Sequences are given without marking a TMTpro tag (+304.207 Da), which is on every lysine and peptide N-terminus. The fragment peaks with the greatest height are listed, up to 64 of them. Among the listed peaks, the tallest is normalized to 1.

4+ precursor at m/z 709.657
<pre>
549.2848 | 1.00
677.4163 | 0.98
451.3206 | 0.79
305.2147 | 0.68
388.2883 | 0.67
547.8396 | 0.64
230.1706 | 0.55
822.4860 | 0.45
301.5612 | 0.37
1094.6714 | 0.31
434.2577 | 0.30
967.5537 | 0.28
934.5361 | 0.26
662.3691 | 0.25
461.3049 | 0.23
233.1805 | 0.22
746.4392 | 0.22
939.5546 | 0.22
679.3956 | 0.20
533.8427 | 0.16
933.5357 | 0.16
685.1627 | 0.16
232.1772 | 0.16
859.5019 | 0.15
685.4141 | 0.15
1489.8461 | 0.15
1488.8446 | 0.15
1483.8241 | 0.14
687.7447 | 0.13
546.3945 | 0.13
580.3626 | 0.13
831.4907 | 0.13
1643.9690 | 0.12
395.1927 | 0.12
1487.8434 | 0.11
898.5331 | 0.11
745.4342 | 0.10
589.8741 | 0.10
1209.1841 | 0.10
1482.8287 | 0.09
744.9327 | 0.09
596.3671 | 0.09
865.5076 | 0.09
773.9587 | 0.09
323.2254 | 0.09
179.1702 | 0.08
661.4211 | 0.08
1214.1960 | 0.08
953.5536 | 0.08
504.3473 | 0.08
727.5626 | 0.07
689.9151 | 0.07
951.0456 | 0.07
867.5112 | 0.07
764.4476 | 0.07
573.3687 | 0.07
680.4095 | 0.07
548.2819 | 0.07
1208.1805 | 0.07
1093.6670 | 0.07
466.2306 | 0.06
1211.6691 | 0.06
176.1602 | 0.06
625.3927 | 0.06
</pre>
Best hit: EDIKPPAEAKS[Phospho]PEK 0.99
Formula: C99[13C]28H212N21[15N]8O39P
Explained intensity: 59%
Cleavages seen: 10 of 13
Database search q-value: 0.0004
Source protein: Neurofilament heavy polypeptide (Nefh, P19246)
Residues: 799-812
Neutral mass: 2834.599 Da
Residues the ladder does not order: P6-A7, A9-S11
Explained peaks:
<pre>
549.2848 | 1.00 [b2]
677.4163 | 0.98 [y3]
451.3206 | 0.79 [y1]
305.2147 | 0.68 [whole tag]
388.2883 | 0.67 [unassigned]
547.8396 | 0.64 [b4++]
230.1706 | 0.55 [unassigned]
822.4860 | 0.45 [y10-H3PO4++]
301.5612 | 0.37 [unassigned]
1094.6714 | 0.31 [b4]
434.2577 | 0.30 [b1]
967.5537 | 0.28 [unassigned]
934.5361 | 0.26 [unassigned]
662.3691 | 0.25 [b3]
461.3049 | 0.23 [unassigned]
233.1805 | 0.22 [unassigned]
746.4392 | 0.22 [y4-H3PO4]
939.5546 | 0.22 [unassigned]
679.3956 | 0.20 [unassigned]
533.8427 | 0.16 [unassigned]
933.5357 | 0.16 [unassigned]
685.1627 | 0.16 [p-H3PO4++++]
232.1772 | 0.16 [unassigned]
859.5019 | 0.15 [unassigned]
685.4141 | 0.15 [p-H3PO4++++ isotope]
1489.8461 | 0.15 [b8 isotope]
1488.8446 | 0.15 [b8]
1483.8241 | 0.14 [unassigned]
687.7447 | 0.13 [unassigned]
546.3945 | 0.13 [int(IK)]
580.3626 | 0.13 [y2]
831.4907 | 0.13 [unassigned]
1643.9690 | 0.12 [y10-H3PO4]
395.1927 | 0.12 [int(PPAE)]
1487.8434 | 0.11 [unassigned]
898.5331 | 0.11 [int(PPAEAK)]
745.4342 | 0.10 [b8++ isotope]
589.8741 | 0.10 [y5-H3PO4++]
1209.1841 | 0.10 [unassigned]
1482.8287 | 0.09 [unassigned]
744.9327 | 0.09 [b8++]
596.3671 | 0.09 [b5++]
865.5076 | 0.09 [unassigned]
773.9587 | 0.09 [y9-H3PO4++]
323.2254 | 0.09 [unassigned]
179.1702 | 0.08 [unassigned]
661.4211 | 0.08 [int(DIK)]
1214.1960 | 0.08 [unassigned]
953.5536 | 0.08 [unassigned]
504.3473 | 0.08 [int(AK)]
727.5626 | 0.07 [unassigned]
689.9151 | 0.07 [y7-H3PO4++]
951.0456 | 0.07 [unassigned]
867.5112 | 0.07 [unassigned]
764.4476 | 0.07 [unassigned]
573.3687 | 0.07 [unassigned]
680.4095 | 0.07 [b7++]
548.2819 | 0.07 [unassigned]
1208.1805 | 0.07 [unassigned]
1093.6670 | 0.07 [unassigned]
466.2306 | 0.06 [int(PPAEA)]
1211.6691 | 0.06 [unassigned]
176.1602 | 0.06 [unassigned]
625.3927 | 0.06 [y6-H3PO4++]
</pre>

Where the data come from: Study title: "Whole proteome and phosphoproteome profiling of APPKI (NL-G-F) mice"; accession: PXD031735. Species: Mus musculus. Experimental condition: material: brain. Proteins were cut into peptides with trypsin. For these measurements the instrument was Q Exactive HF and fragmentation was done by HCD.